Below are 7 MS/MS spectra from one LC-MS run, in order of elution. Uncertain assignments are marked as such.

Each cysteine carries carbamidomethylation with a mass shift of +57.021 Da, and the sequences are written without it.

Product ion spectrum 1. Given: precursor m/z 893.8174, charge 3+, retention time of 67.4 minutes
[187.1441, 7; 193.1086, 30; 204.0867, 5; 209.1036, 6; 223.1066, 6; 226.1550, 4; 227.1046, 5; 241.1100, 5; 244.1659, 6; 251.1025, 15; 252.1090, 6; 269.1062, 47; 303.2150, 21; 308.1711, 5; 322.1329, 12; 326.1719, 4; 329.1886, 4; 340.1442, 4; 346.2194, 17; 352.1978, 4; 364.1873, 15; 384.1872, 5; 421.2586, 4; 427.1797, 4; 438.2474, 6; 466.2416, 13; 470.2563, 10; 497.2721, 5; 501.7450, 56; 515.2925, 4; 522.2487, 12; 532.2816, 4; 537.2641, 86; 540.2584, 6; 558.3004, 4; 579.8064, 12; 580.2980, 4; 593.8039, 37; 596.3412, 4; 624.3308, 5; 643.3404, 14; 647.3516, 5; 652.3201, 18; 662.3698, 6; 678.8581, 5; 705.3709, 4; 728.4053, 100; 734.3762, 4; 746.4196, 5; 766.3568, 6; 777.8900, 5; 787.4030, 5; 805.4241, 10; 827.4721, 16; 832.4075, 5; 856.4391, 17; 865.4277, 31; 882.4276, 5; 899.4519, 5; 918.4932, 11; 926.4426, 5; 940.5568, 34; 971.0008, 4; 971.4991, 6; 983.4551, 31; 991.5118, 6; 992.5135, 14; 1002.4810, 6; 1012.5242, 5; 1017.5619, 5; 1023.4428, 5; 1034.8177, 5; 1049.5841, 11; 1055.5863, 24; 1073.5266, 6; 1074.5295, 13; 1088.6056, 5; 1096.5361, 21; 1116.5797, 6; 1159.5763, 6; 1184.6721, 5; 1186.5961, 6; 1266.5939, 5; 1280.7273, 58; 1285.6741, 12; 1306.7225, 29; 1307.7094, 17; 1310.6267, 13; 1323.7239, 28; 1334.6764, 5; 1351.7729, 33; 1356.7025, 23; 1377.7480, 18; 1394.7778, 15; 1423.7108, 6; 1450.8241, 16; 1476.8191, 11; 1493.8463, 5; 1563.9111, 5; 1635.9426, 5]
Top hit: HMASLPEVHAIVAPK(+43.01)DLVPVQQTR
Confidence: 0.90
Chemical formula: C118H195N35O34S; Explained intensity: 54%; Organism: Dreissena polymorpha
Assigned peaks:
* 209.1036 = int(HA)
* 227.1046 = int(PE)
* 241.1100 = a(2)
* 269.1062 = b(2)
* 308.1711 = int(VHA)
* 322.1329 = b(3)-H2O
* 326.1719 = int(PEV)
* 340.1442 = b(3)
* 384.1872 = int(PK(+43.01)D)
* 421.2586 = int(VHAI)
* 427.1797 = b(4)
* 497.2721 = int(PK(+43.01)DL)
* 501.7450 = b(9) 2+
* 522.2487 = b(5)-H2O
* 532.2816 = y(4)
* 537.2641 = b(10) 2+
* 540.2584 = b(5)
* 593.8039 = b(11) 2+
* 596.3412 = int(PK(+43.01)DLV)
* 643.3404 = b(12) 2+
* 647.3516 = int(PEVHAI)
* 662.3698 = y(11) 2+
* 678.8581 = b(13) 2+
* 728.4053 = y(6)
* 766.3568 = b(7)
* 827.4721 = y(7)
* 865.4277 = b(8)
* 940.5568 = y(8)
* 1002.4810 = b(9)
* 1055.5863 = y(9)
* 1073.5266 = b(10)
* 1186.5961 = b(11)
* 1285.6741 = b(12)
* 1306.7225 = y(11)-NH3
* 1323.7239 = y(11)
* 1356.7025 = b(13)
* 1377.7480 = y(12)-NH3
* 1394.7778 = y(12)
* 1476.8191 = y(13)-NH3
* 1493.8463 = y(13)

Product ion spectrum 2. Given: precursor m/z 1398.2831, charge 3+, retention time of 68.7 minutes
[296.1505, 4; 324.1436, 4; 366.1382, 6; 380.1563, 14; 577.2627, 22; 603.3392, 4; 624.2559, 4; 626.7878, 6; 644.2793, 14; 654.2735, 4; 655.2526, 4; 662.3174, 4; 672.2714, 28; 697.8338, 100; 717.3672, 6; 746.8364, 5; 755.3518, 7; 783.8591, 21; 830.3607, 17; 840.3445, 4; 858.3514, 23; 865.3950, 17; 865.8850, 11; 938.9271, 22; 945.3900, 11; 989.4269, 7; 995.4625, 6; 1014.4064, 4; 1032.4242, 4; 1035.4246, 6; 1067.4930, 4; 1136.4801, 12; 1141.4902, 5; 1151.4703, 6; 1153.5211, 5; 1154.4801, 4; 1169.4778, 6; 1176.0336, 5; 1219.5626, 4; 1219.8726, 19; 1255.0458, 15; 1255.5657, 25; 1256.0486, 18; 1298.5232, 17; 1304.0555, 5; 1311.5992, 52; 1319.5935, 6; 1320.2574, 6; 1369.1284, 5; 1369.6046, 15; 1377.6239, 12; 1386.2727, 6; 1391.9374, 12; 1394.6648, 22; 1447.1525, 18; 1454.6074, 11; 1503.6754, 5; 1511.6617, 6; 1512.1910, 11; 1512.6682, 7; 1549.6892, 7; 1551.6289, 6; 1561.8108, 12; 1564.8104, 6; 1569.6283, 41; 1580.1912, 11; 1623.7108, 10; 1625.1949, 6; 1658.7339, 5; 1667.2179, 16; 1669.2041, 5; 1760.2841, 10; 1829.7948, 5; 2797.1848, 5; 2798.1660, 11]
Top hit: SFGQDHWSSHEGVDIGTGCGSLFYGDAAVFCENTGNRR picked at isotope +2
Confidence: 0.99
Chemical formula: C178H256N54O61S2; Explained intensity: 77%; Organism: Dreissena polymorpha
Assigned peaks:
* 296.1505 = int(HW-CO)
* 324.1436 = int(HW)
* 577.2627 = y(9) 2+
* 603.3392 = y(5)
* 626.7878 = y(10) 2+
* 644.2793 = a(6)
* 654.2735 = b(6)-H2O
* 655.2526 = b(6)-NH3
* 662.3174 = y(11) 2+
* 672.2714 = b(6)
* 697.8338 = y(12) 2+
* 717.3672 = y(6)
* 746.8364 = y(13)-NH3 2+
* 755.3518 = y(13) 2+
* 783.8591 = y(14) 2+
* 830.3607 = a(7)
* 840.3445 = b(7)-H2O
* 858.3514 = b(7)
* 865.3950 = y(15) 2+
* 938.9271 = y(16) 2+
* 945.3900 = b(8)
* 989.4269 = y(8)-NH3
* 995.4625 = y(17) 2+
* 1014.4064 = b(9)-H2O
* 1032.4242 = b(9)
* 1067.4930 = y(19) 2+
* 1136.4801 = y(9)-NH3
* 1141.4902 = a(10)
* 1151.4703 = b(10)-H2O
* 1153.5211 = y(9)
* 1169.4778 = b(10)
* 1176.0336 = y(21) 2+
* 1255.0458 = y(23) 2+
* 1298.5232 = b(11)
* 1304.0555 = b(24)-H2O 2+
* 1311.5992 = y(24) 2+
* 1369.1284 = y(25) 2+
* 1377.6239 = y(12)-NH3
* 1391.9374 = precursor-NH3 3+
* 1394.6648 = y(12)
* 1447.1525 = y(27) 2+
* 1454.6074 = b(13)
* 1511.6617 = y(28) 2+
* 1549.6892 = y(14)-NH3
* 1551.6289 = b(14)-H2O
* 1569.6283 = b(14)
* 1580.1912 = y(29) 2+
* 1623.7108 = y(30) 2+
* 1658.7339 = y(31)-NH3 2+
* 1667.2179 = y(31) 2+
* 1760.2841 = y(32) 2+
* 2797.1848 = b(26)
* 2798.1660 = b(26) 13C

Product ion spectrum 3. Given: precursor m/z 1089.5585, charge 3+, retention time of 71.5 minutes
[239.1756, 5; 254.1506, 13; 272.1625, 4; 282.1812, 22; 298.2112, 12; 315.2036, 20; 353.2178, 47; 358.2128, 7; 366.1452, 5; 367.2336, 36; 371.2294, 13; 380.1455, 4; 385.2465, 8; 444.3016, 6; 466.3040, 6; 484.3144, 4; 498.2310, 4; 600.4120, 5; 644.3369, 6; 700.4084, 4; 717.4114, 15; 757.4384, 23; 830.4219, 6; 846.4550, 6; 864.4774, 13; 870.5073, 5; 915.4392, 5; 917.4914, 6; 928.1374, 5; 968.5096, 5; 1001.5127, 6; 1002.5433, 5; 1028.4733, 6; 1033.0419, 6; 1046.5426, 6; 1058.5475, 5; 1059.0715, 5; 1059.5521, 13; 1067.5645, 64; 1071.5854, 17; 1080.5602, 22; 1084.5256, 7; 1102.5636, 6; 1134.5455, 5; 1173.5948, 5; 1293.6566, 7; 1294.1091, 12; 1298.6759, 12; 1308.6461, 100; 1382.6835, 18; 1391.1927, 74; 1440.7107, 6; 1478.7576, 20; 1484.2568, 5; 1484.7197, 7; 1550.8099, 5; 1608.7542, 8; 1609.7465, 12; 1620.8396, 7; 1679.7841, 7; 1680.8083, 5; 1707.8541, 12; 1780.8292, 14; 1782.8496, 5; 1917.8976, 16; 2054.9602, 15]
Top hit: LAISVPVGNFVIHHTAGGSCTTQAECIGLVR picked at isotope +2
Confidence: 0.90
Chemical formula: C141H230N42O43S2; Explained intensity: 40%; Organism: Dreissena polymorpha
Assigned peaks:
* 254.1506 = int(PVG)
* 272.1625 = int(AIS)
* 298.2112 = b(3)
* 353.2178 = int(VPVG)
* 367.2336 = b(4)-H2O
* 371.2294 = int(AISV)
* 385.2465 = b(4)
* 466.3040 = b(5)-H2O
* 484.3144 = b(5)
* 717.4114 = y(6)
* 846.4550 = y(7)
* 917.4914 = y(8)
* 1084.5256 = y(20) 2+
* 1382.6835 = y(26)-NH3 2+
* 1391.1927 = y(26) 2+
* 1440.7107 = y(27) 2+
* 1608.7542 = y(15)
* 1609.7465 = y(15) 13C
* 1679.7841 = y(16)
* 1780.8292 = y(17)
* 1917.8976 = y(18)
* 2054.9602 = y(19)

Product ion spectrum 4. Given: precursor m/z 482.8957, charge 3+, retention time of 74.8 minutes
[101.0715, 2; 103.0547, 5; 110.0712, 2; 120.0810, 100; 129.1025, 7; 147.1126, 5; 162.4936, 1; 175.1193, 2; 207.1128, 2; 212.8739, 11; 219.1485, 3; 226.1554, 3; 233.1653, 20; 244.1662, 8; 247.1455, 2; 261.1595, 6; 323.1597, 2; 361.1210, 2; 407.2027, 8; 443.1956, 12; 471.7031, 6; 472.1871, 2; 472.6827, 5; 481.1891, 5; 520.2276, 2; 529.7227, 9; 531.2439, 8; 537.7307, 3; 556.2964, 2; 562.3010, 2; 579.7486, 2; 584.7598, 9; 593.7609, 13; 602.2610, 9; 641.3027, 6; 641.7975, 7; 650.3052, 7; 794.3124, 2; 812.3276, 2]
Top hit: FLFVQPDGFNPK and a calcium ion in place of two protons (+37.947 Da), position not fixed by the fragments
Confidence: 0.90
Assigned peaks:
* 101.0715 = imm Q
* 120.0810 = imm F
* 129.1025 = y(1)-H2O
* 147.1126 = y(1)
* 219.1485 = int(FV-CO)
* 226.1554 = y(2)-H2O
* 233.1653 = a(2)
* 244.1662 = y(2)
* 247.1455 = int(FV)
* 261.1595 = b(2)
* 520.2276 = y(9) 2+
* 562.3010 = y(5)
* 584.7598 = y(10)-H2O 2+
* 593.7609 = y(10) 2+
* 641.3027 = y(11)-H2O 2+
* 641.7975 = y(11)-NH3 2+
* 650.3052 = y(11) 2+
* 794.3124 = y(7)-H2O
* 812.3276 = y(7)

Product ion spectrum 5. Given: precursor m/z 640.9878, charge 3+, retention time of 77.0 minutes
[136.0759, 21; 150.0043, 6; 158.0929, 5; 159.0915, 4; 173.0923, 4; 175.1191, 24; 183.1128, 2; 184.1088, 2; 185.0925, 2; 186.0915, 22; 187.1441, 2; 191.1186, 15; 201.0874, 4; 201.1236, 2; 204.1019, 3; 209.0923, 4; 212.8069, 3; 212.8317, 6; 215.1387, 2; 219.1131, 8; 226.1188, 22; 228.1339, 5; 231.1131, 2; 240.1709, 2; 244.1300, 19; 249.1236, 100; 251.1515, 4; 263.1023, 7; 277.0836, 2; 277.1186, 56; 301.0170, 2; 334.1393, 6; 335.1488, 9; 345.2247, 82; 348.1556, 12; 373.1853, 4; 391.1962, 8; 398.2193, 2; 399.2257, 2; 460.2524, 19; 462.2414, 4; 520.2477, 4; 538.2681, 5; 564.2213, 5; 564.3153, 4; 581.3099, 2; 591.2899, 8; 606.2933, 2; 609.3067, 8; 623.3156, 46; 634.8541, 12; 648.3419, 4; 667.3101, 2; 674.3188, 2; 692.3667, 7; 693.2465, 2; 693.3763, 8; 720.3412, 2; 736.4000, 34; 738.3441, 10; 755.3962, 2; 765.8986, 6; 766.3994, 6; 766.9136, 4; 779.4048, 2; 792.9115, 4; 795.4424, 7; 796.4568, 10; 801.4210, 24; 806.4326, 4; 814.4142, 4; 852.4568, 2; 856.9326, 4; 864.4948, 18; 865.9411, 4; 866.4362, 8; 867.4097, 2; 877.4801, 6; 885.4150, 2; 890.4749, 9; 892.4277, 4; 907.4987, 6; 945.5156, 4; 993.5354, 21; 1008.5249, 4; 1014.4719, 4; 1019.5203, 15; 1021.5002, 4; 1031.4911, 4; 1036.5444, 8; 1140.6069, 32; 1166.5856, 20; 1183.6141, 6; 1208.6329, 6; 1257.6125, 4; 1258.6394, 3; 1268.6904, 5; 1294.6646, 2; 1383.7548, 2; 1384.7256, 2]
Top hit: unassigned

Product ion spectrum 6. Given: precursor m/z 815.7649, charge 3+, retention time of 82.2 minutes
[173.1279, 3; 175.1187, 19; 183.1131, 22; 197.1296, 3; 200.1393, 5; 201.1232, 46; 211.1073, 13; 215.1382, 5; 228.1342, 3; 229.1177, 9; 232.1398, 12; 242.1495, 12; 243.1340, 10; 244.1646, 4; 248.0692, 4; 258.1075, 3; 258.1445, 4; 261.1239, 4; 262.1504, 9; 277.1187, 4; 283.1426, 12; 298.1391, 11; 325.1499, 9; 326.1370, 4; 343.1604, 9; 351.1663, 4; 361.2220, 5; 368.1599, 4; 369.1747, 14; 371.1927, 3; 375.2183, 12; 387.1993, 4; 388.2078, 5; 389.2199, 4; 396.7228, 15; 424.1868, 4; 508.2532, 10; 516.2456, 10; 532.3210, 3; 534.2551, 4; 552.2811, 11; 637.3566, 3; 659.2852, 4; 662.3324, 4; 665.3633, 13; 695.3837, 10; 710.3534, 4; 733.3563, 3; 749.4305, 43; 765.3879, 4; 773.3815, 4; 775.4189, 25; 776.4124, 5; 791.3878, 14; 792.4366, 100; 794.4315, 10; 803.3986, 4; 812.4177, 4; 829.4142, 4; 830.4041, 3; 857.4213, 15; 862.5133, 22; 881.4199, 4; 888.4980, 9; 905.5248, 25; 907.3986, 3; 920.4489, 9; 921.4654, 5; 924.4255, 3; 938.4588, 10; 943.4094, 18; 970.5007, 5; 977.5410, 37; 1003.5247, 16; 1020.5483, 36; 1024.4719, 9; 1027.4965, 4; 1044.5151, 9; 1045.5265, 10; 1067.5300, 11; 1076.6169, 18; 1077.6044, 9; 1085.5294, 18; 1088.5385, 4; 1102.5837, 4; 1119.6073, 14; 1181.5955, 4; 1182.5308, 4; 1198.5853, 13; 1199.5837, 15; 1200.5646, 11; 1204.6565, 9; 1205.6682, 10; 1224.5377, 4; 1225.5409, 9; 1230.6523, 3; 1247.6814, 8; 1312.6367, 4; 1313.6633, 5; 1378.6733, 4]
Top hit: EVSAFKEFFIQVDLPYK(+43.01)VSR
Confidence: 0.90
Chemical formula: C115H173N27O32; Explained intensity: 53%
Assigned peaks:
* 175.1187 = y(1)
* 200.1393 = int(QV-CO)
* 201.1232 = a(2)
* 211.1073 = b(2)-H2O
* 228.1342 = int(QV)
* 229.1177 = b(2)
* 242.1495 = int(IQ)
* 258.1445 = int(KE)
* 261.1239 = int(PY)
* 262.1504 = y(2)
* 277.1187 = int(EF)
* 298.1391 = b(3)-H2O
* 343.1604 = int(QVD)
* 361.2220 = y(3)
* 369.1747 = b(4)-H2O
* 387.1993 = b(7)-H2O 2+
* 388.2078 = y(6)-NH3 2+
* 389.2199 = int(FIQ)
* 396.7228 = y(6) 2+
* 424.1868 = int(EFF)
* 516.2456 = b(5)-H2O
* 532.3210 = y(4)
* 534.2551 = b(5)
* 552.2811 = int(FKEF)
* 695.3837 = y(5)
* 773.3815 = b(7)-H2O
* 775.4189 = y(6)-NH3
* 791.3878 = b(7)
* 792.4366 = y(6)
* 888.4980 = y(7)-NH3
* 905.5248 = y(7)
* 920.4489 = b(8)-H2O
* 938.4588 = b(8)
* 1003.5247 = y(8)-NH3
* 1020.5483 = y(8)
* 1067.5300 = b(9)-H2O
* 1085.5294 = b(9)
* 1102.5837 = y(9)-NH3
* 1119.6073 = y(9)
* 1181.5955 = b(10)-NH3
* 1230.6523 = y(10)-NH3
* 1247.6814 = y(10)

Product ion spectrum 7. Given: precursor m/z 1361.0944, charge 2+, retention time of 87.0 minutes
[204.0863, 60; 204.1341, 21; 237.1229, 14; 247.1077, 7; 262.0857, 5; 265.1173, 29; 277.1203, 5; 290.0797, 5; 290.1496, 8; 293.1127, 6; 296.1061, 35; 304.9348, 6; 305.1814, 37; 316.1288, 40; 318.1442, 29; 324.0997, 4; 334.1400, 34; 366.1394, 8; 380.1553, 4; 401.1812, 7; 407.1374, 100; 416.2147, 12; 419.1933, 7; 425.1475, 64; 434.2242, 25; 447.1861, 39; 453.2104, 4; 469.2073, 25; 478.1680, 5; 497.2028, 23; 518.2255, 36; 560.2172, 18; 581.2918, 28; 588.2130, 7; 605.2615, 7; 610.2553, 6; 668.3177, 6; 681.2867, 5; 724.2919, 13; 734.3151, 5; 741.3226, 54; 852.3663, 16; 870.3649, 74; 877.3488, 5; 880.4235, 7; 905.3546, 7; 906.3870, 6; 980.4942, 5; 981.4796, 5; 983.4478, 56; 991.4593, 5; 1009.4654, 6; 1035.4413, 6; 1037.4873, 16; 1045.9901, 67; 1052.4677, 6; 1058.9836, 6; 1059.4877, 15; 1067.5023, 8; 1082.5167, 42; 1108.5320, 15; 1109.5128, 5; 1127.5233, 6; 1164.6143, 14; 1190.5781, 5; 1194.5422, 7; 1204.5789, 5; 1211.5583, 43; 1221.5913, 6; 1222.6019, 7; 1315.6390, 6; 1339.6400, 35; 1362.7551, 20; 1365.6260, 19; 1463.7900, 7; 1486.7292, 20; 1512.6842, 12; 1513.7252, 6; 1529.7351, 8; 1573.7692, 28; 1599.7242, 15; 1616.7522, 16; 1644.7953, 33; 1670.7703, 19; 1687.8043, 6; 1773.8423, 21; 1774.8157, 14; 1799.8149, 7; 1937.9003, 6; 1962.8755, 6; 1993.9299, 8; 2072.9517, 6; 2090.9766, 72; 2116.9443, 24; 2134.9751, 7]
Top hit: none found

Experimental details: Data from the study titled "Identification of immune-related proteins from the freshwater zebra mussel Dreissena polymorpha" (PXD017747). Species sampled: Dreissena polymorpha. The digest was prepared with trypsin. Acquisition instrument: Q Exactive HF.